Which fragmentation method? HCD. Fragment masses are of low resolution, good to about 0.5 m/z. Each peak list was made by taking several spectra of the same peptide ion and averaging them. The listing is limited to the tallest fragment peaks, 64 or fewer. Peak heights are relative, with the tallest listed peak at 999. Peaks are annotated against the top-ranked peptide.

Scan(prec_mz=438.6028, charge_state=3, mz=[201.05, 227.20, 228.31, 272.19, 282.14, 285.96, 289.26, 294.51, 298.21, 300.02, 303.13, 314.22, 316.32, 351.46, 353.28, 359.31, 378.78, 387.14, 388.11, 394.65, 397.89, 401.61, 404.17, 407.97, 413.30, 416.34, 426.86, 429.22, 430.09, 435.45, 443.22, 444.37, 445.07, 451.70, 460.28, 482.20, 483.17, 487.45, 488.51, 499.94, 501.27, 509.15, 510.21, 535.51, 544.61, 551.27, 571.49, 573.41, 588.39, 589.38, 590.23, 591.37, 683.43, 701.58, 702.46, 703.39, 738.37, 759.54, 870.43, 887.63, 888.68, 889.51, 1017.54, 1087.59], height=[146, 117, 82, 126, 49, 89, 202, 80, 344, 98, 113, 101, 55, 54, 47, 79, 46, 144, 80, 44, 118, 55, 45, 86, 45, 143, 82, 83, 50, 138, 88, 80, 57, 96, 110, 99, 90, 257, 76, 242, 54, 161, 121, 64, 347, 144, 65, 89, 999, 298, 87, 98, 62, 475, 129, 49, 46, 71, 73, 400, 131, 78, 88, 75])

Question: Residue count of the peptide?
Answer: 11 residues in total.

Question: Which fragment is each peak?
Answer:
y2 +RK 303.13
y3 +L 416.34
y4 +A 487.45
y5 +T 588.39
y6 +L 701.58
y6^2+ 351.46
y7 +W 887.63
y8^2+ +E 509.15
y9 +A 1087.59
y9^2+ 544.61
b2 +IL 227.20
b3 +A 298.21
y7-18^2+ 435.45
y8-18^2+ 499.94
y9-18^2+ 535.51
y4 isotope 488.51
y5 isotope 589.38
y6 isotope 702.46
y7 isotope 888.68

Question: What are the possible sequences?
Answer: {"ILAEWLTALRK": 0.99}

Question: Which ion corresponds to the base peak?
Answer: The ion at m/z 588.39 is y5, corresponding to the last 5 residues (TALRK), charge 1+.

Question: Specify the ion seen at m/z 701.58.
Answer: At m/z 701.58: y6, corresponding to the last 6 residues (LTALRK), charge 1+.

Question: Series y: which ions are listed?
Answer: y2, y3, y4, y5, y6, y7, y8 and y9.